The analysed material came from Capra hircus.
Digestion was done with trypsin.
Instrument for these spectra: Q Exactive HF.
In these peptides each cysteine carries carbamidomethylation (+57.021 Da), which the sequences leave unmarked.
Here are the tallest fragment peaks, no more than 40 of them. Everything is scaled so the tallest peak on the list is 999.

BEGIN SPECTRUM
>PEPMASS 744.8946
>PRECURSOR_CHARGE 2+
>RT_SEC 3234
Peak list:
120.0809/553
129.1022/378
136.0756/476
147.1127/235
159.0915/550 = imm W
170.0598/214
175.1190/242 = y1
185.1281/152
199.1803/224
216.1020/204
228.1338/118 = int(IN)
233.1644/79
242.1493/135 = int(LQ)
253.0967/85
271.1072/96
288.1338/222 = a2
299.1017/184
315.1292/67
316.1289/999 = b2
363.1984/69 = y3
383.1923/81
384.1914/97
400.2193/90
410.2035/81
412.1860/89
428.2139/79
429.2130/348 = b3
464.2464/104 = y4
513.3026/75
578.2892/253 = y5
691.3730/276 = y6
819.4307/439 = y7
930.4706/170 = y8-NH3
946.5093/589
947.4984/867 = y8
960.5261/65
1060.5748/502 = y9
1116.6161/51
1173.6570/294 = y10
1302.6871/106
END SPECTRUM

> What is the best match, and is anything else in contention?
WELLQQINTSTR - very strong, 99%

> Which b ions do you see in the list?
b2 and b3.